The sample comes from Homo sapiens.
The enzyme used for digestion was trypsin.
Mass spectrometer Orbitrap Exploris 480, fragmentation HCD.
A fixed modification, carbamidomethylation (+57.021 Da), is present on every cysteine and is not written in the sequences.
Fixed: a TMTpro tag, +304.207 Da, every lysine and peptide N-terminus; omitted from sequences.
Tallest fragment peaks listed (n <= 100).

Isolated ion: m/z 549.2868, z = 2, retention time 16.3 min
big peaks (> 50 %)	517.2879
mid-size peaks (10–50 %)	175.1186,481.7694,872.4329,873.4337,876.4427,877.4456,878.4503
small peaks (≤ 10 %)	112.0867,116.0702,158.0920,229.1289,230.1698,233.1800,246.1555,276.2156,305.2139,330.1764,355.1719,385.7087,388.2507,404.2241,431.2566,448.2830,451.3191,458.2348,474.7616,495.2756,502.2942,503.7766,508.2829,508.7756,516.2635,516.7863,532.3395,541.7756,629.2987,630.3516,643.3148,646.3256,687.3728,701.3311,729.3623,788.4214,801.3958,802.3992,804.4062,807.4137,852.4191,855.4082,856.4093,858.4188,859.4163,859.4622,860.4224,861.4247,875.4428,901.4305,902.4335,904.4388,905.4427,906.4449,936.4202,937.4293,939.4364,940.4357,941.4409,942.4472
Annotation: y1 at 175.12; y2 at 246.16; y4 at 404.22; y6 at 646.33; b5 at 852.42; y1-NH3 at 158.09; y2-NH3 at 229.13; y3-NH3 at 330.18; y6-NH3 at 629.30; b2-CH4SO at 502.29; b3-CH4SO at 630.35; b4-CH4SO at 687.37; b5-CH4SO at 788.42; b6-CH4SO at 859.46; b6-H2O at 905.44; p-CH4SO^2 at 517.29; imm(R-NH3) at 112.09; cleaved tag at 305.21
Plausible peptides:
- M[+15.9949]NQGTAR [strong, 90%]
Modified residues: oxidation on M1; Calculated mass: 1096.5620 Da; Cleavages seen: 4 of 6; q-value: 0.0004; Protein: Matrin-3 (MATR3, P43243); Position in protein: 45-51; Neutral mass: 1096.559 Da; Order taken from the database: N2-Q3, G4-T5